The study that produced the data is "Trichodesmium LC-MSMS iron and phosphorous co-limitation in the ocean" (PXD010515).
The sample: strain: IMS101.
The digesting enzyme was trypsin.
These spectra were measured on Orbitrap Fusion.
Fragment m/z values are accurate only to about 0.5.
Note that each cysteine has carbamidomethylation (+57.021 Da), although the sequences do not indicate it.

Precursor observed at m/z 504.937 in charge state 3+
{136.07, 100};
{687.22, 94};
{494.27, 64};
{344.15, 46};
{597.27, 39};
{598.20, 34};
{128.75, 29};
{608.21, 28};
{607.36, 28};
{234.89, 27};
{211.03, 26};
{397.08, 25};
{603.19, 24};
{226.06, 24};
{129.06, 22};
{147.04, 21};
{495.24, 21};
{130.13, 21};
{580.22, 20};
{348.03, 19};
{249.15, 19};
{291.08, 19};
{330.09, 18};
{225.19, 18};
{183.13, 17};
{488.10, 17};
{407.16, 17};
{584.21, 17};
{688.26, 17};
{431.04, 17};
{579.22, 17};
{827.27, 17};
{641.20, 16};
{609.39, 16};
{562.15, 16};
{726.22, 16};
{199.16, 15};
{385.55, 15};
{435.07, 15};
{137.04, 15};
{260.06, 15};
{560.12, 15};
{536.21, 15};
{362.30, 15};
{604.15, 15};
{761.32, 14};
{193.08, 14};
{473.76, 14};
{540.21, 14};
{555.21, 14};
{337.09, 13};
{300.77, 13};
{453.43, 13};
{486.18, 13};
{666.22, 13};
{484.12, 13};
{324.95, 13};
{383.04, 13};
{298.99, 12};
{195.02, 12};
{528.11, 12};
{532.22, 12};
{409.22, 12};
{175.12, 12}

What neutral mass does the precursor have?
M = (m/z − 1.00728) × 3 = 1511.789 Da.

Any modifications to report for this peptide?
No reportable modification.

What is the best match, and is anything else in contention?
1. EEDKLAGYISFLK (prob. 99%)

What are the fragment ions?
y1-H2O+ 129.06; immonium Y 136.07; y1+ 147.04; y2+ 260.06; b6++ 344.15; y3+ 407.16; y4+ 494.27; y4+ isotope 495.24; b5-H2O+ 597.27; y5+ 607.36